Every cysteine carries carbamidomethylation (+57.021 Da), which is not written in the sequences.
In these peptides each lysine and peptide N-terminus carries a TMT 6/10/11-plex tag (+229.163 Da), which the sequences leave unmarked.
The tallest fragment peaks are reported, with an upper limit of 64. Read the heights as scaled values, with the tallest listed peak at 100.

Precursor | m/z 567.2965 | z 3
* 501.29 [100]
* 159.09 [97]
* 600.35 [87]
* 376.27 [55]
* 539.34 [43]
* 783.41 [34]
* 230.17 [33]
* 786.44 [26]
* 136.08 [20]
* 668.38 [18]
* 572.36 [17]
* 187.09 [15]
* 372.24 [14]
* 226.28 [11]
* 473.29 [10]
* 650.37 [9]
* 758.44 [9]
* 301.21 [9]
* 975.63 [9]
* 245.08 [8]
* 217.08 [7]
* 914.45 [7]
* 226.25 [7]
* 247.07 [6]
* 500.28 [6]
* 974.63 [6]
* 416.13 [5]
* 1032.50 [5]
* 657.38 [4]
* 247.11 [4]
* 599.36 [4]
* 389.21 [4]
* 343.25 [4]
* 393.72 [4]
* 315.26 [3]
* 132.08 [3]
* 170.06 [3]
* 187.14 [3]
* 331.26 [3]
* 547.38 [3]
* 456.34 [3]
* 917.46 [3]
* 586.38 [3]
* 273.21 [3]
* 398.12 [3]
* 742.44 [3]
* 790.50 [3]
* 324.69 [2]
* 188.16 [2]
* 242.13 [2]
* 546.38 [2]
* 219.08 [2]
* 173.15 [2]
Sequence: AAEVWMDEYK
Certainty: near certain, 99%
Modified residues: only the fixed ones
Molecular formula: C72[13C]8H120N14[15N]2O22S
Precursor mass error: -1.0 ppm
Matched intensity: 83%
Bond coverage: 9 of 9
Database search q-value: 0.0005
Neutral mass: 1698.868 Da
Order not fixed by the main ion series: none
Interpreted peaks: [(376.27, "y_1"), (539.34, "y_2"), (668.38, "y_3"), (783.41, "y_4"), (914.45, "y_5"), (301.21, "b_1"), (372.24, "b_2"), (501.29, "b_3"), (600.35, "b_4"), (786.44, "b_5"), (1032.50, "b_7"), (650.37, "y_3-H2O"), (273.21, "a_1"), (473.29, "a_3"), (572.36, "a_4"), (758.44, "a_5"), (217.08, "int. DE-CO"), (219.08, "int. MD-CO"), (245.08, "int. DE"), (247.07, "int. MD"), (136.08, "immonium Y"), (159.09, "immonium W"), (230.17, "cleaved tag")]

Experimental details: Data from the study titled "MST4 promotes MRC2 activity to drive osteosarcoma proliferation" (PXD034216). The specimen is from Homo sapiens. Sample conditions: strain: SaOS-2; material: osteosarcoma cells; tmt mix: MST4 overexpression and empty vector control, three replicates each. The digesting enzyme was trypsin. Fragmentation was carried out by HCD, with Orbitrap Fusion as the instrument.